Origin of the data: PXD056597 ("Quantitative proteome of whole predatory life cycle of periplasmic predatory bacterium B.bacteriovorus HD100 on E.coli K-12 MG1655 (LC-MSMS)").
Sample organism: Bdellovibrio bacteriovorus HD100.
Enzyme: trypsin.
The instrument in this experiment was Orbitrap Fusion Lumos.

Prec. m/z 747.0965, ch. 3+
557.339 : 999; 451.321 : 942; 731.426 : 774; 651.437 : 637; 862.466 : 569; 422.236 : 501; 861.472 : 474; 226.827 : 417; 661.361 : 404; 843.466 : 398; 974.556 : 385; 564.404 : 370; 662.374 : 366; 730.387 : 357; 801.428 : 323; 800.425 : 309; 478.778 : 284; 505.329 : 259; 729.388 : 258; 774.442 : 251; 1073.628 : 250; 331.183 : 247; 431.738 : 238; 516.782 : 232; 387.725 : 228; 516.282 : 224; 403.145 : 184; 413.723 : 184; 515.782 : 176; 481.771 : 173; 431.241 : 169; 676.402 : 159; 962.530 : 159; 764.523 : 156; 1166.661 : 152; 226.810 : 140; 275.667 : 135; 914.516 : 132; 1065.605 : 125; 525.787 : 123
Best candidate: (+304.21)-NNQLSLVTGEDLSLK(+304.21) (99%)
Modifications: a TMTpro tag on the N-terminus and a TMTpro tag on K15
Intensity explained: 37%
Cleavages seen: 10 of 14
From protein: Uncharacterized protein (Bd2035, Q6MLH5)
Location: 237-251
Peak assignments: 403.145 [int. TGED], 451.321 [y1], 564.404 [y2], 651.437 [y3], 661.361 [b3], 764.523 [y4], 774.442 [b4], 843.466 [b5-H2O], 861.472 [b5], 974.556 [b6], 1065.605 [y7], 1073.628 [b7], 1166.661 [y8]